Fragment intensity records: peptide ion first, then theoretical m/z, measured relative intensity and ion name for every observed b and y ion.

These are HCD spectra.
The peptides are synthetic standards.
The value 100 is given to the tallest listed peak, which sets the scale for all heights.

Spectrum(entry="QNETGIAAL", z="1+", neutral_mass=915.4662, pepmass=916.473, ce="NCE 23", msms=[
    (372.151, 18, "b3"),
    (473.199, 22, "b4"),
    (530.221, 24, "b5"),
    (545.329, 22, "y6"),
    (643.305, 79, "b6"),
    (674.372, 12, "y7"),
    (714.342, 73, "b7"),
    (785.379, 100, "b8")
])

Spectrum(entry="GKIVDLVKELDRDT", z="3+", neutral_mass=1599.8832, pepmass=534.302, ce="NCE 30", msms=[
    (120.066, 2, "y1"),
    (186.124, 48, "b2"),
    (299.208, 14, "b3"),
    (391.194, 8, "y3"),
    (398.276, 5, "b4"),
    (438.725, 19, "y7^2"),
    (488.259, 5, "y8^2"),
    (491.800, 2, "b9^2"),
    (506.221, 9, "y4"),
    (513.303, 8, "b5"),
    (544.801, 17, "y9^2"),
    (602.314, 24, "y10^2"),
    (619.305, 17, "y5"),
    (626.387, 9, "b6"),
    (651.849, 57, "y11^2"),
    (708.391, 100, "y12^2"),
    (725.456, 7, "b7"),
    (748.347, 33, "y6"),
    (876.442, 24, "y7"),
    (975.511, 6, "y8"),
    (1088.595, 1, "y9"),
    (1203.622, 4, "y10")
])

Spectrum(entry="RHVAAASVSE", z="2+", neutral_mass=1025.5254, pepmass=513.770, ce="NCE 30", msms=[
    (148.060, 29, "y1"),
    (235.092, 100, "y2"),
    (303.677, 13, "b6^2"),
    (347.193, 22, "b7^2"),
    (440.243, 18, "b9^2"),
    (535.310, 13, "b5"),
    (606.347, 22, "b6"),
    (693.379, 45, "b7"),
    (792.448, 86, "b8"),
    (879.480, 11, "b9")
])

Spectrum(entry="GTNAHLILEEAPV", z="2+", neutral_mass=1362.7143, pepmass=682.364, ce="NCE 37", msms=[
    (215.139, 100, "y2"),
    (286.176, 4, "y3"),
    (344.156, 1, "b4"),
    (481.215, 13, "b5"),
    (594.299, 26, "b6"),
    (707.383, 17, "b7"),
    (820.468, 7, "b8"),
    (949.510, 7, "b9"),
    (1078.553, 6, "b10"),
    (1149.590, 2, "b11")
])

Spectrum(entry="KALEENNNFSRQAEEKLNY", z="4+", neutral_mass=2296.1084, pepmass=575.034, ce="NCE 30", msms=[
    (182.081, 42, "y1"),
    (200.139, 6, "b2"),
    (296.124, 11, "y2"),
    (313.223, 21, "b3"),
    (400.201, 9, "b7^2"),
    (409.208, 4, "y3"),
    (442.266, 19, "b4"),
    (457.222, 10, "b8^2"),
    (530.757, 4, "b9^2"),
    (537.303, 8, "y4"),
    (571.309, 22, "b5"),
    (575.796, 12, "y9^2"),
    (619.312, 100, "y10^2"),
    (666.346, 20, "y5"),
    (685.352, 20, "b6"),
    (692.846, 91, "y11^2"),
    (706.019, 5, "b18^3"),
    (716.352, 3, "b12^2"),
    (749.868, 27, "y12^2"),
    (795.388, 8, "y6"),
    (799.394, 25, "b7"),
    (806.889, 10, "y13^2"),
    (866.425, 3, "y7"),
    (880.914, 4, "b15^2"),
    (913.437, 14, "b8")
])

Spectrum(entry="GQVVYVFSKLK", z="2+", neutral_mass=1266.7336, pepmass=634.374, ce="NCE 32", msms=[
    (147.113, 4, "y1"),
    (186.087, 100, "b2"),
    (260.197, 4, "y2"),
    (285.156, 56, "b3"),
    (384.224, 8, "b4"),
    (388.292, 6, "y3"),
    (442.766, 2, "y7^2"),
    (475.324, 11, "y4"),
    (492.300, 3, "y8^2"),
    (541.834, 5, "y9^2"),
    (547.287, 3, "b5"),
    (622.392, 23, "y5"),
    (721.461, 25, "y6"),
    (884.524, 67, "y7"),
    (983.592, 49, "y8"),
    (1082.661, 25, "y9")
])

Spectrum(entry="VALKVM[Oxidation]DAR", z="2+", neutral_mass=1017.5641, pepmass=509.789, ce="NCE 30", msms=[
    (171.113, 26, "b2"),
    (175.119, 11, "y1"),
    (246.156, 100, "y2"),
    (284.197, 13, "b3"),
    (361.183, 3, "y3"),
    (368.195, 31, "y6^2"),
    (412.292, 8, "b4"),
    (424.737, 47, "y7^2"),
    (460.255, 39, "y8^2"),
    (508.218, 15, "y4"),
    (511.360, 11, "b5"),
    (607.287, 43, "y5"),
    (735.382, 29, "y6"),
    (773.423, 26, "b7"),
    (848.466, 14, "y7"),
    (919.503, 4, "y8")
])

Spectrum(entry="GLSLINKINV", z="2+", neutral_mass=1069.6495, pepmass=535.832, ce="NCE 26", msms=[
    (118.086, 10, "y1"),
    (171.113, 47, "b2"),
    (232.129, 47, "y2"),
    (258.145, 41, "b3"),
    (371.229, 14, "b4"),
    (450.779, 19, "y8^2"),
    (484.313, 19, "b5"),
    (587.351, 88, "y5"),
    (700.435, 100, "y6"),
    (813.519, 17, "y7"),
    (839.535, 59, "b8"),
    (900.551, 69, "y8"),
    (953.578, 17, "b9")
])

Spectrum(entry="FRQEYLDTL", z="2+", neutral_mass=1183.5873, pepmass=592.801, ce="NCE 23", msms=[
    (132.102, 22, "y1"),
    (233.150, 67, "y2"),
    (348.177, 16, "y3"),
    (419.216, 5, "b6^2"),
    (461.261, 3, "y4"),
    (476.730, 19, "b7^2"),
    (527.254, 52, "b8^2"),
    (561.278, 15, "b4"),
    (724.341, 32, "b5"),
    (837.425, 72, "b6"),
    (952.452, 100, "b7"),
    (1053.500, 33, "b8")
])